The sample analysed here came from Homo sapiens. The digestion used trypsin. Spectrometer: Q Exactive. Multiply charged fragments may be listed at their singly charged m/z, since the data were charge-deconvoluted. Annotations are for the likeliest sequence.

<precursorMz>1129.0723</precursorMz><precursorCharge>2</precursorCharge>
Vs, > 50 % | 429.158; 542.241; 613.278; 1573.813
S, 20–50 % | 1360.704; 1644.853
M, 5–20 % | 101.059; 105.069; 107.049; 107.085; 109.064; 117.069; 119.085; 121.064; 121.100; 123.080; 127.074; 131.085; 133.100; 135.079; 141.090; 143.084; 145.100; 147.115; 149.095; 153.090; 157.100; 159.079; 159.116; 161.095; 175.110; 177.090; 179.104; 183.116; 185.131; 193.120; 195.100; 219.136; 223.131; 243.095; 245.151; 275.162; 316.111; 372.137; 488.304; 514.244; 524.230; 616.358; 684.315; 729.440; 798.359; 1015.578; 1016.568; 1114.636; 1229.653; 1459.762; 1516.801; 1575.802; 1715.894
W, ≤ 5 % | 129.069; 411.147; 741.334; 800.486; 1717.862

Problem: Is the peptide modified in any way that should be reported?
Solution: Yes. What should be reported: acetylation on the N-terminus.

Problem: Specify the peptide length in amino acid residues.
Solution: 22 residues in total.

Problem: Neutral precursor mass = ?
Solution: 2256.130 Da, the result of (m/z minus 1.00728) times 2.

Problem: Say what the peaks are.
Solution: 147.115: y1, 488.304: y4, 616.358: y5, 729.440: y6, 800.486: y7, 1015.578: y9, 1114.636: y10, 1229.653: y11, 1360.704: y12, 1459.762: y13, 1516.801: y14, 1573.813: y15, 1644.853: y16, 1715.894: y17, 243.095: b2, 372.137: b3, 429.158: b4, 542.241: b5, 613.278: b6, 684.315: b7, 741.334: b8, 798.359: b9, 411.147: b4-18, 524.230: b5-18, 514.244: a5, 316.111: int(EEG)

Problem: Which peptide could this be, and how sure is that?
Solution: (+42.01)-AEEGIAAGGVMDVNTALQEVLK
Confidence: near certain